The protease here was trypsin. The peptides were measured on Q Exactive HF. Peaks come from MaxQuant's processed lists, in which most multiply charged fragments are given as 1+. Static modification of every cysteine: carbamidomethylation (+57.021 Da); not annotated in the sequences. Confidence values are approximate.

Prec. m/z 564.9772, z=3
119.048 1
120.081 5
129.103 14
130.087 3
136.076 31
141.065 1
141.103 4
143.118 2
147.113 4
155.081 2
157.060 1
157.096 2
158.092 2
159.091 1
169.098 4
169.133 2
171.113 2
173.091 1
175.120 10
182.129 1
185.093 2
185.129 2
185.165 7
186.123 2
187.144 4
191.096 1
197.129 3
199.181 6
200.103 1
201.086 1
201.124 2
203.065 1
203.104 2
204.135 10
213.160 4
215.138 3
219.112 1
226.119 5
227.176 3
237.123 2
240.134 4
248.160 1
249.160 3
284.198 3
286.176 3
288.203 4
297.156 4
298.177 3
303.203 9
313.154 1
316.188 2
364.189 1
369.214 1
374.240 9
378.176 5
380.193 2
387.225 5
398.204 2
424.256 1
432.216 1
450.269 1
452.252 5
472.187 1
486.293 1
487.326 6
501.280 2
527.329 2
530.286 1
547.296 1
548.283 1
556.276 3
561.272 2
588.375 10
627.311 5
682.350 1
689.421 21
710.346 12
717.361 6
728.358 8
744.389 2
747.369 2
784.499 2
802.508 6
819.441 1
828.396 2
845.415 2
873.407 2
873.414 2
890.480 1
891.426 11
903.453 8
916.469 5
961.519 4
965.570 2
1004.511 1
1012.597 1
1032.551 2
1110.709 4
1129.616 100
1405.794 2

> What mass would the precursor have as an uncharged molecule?
1691.910 Da, the result of (m/z minus 1.00728) times 3.

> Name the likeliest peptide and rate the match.
  SDKPQATYLTTLAVGK [0.99]

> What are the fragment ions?
147.113 (y1), 204.135 (y2), 303.203 (y3), 374.240 (y4), 487.326 (y5), 588.375 (y6), 689.421 (y7), 802.508 (y8), 965.570 (y9), 203.065 (b2), 556.276 (b5), 627.311 (b6), 728.358 (b7), 891.426 (b8), 1004.511 (b9), 129.103 (y1-H2O), 130.087 (y1-NH3), 186.123 (y2-H2O), 286.176 (y3-NH3), 784.499 (y8-H2O), 313.154 (b3-H2O), 710.346 (b7-H2O), 873.407 (b8-H2O), 284.198 (internal LAV), 297.156 (internal PQA), 298.177 (internal LTT-H2O), 316.188 (internal LTT), 387.225 (internal TTLA), 398.204 (internal PQAT), 561.272 (internal PQATY), 136.076 (immonium Y)

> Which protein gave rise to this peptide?
Aminopeptidase N (pepN1, A0ABY3YV62), residues 210 to 225.

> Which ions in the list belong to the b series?
b2, b5, b6, b7, b8 and b9.

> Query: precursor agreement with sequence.
Referenced to the computed m/z of 564.9771, the error is +0.2 ppm.